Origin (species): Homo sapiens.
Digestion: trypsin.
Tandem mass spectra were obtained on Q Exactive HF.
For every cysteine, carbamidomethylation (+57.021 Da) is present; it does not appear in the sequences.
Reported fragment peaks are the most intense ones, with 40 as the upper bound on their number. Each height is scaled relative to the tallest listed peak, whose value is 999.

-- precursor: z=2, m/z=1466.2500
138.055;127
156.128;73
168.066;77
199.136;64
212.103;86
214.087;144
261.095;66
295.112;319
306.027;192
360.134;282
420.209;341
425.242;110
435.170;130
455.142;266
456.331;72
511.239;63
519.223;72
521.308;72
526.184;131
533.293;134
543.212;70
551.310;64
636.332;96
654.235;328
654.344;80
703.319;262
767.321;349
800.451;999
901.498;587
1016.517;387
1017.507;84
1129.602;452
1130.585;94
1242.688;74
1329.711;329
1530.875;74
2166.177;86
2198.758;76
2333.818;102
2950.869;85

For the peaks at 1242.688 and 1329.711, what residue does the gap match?
Observed 87.023, residue mass 87.032, matched to serine (S).

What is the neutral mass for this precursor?
Neutral mass: 2930.485 Da; formula: (m/z − 1.00728) × 2.

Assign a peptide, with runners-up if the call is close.
1) FM[Oxidation]CAQLPNPVLDSISIIDTPGILSGEK (confident, 99%)

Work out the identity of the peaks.
212.103 -> int. PN, 295.112 -> b2, 360.134 -> int. CAQ, 420.209 -> y4, 425.242 -> int. PVLD, 455.142 -> b3, 521.308 -> int. PNPVL, 526.184 -> b4, 533.293 -> y5, 636.332 -> int. PNPVLD, 654.235 -> b5, 703.319 -> b6-CH4SO, 767.321 -> b6, 800.451 -> y8, 901.498 -> y9, 1016.517 -> y10, 1129.602 -> y11, 1242.688 -> y12, 1329.711 -> y13

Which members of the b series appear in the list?
b2, b3, b4, b5 and b6.

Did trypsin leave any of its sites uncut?
Zero missed sites.

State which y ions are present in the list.
y4, y5, y8, y9, y10, y11, y12 and y13.